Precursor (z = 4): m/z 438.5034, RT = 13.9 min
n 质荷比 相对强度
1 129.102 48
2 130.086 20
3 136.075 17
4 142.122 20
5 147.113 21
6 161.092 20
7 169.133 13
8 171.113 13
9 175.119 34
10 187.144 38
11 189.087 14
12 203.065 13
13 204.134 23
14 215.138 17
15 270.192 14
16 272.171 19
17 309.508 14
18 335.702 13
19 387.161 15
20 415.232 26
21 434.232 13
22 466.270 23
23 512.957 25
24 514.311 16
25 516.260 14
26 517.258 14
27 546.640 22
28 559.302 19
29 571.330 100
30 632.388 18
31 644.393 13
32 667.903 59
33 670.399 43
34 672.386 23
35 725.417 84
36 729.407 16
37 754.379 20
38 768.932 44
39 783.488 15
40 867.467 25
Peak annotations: y5+ = 571.330, y13++ = 725.417, y12++ = 667.903, y14++ = 768.932, y6+ = 670.399, a2+ = 187.144, y1+ = 175.119, y14+++ = 512.957, y15+++ = 546.640, b7-H2O+ = 754.379, internal TS-CO = 161.092, y2+ = 272.171, y11++ = 632.388, b2+ = 215.138, y4+ = 514.311, y7+ = 783.488, internal TS = 189.087, y6++ = 335.702, internal SD = 203.065
Peptide: ITSDAQRPVLVGNKPR
Certainty: 0.99
Other candidates: n/a
Formula: C75H131N25O23; Theoretical neutral mass: 1749.9850 Da; Precursor error: -0.3 ppm; Explained intensity: 60%; Source protein: TonB-dependent receptor (CCNA_03249, A0A0H3CBW4); Protein's organism: Caulobacter vibrioides; Stretches of unproven order: Q6-V9, N13-K14

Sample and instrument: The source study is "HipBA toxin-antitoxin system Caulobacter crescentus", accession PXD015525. Biological source: Caulobacter vibrioides NA1000. The sample: strain: NA1000; material: cells; genotype: wild type; time: exponential phase; medium: PYE; extract: SCX fraction, IMAC phosphopeptide enrichment. Protein digestion was performed with trypsin. Instrument: Q Exactive; fragmentation: HCD.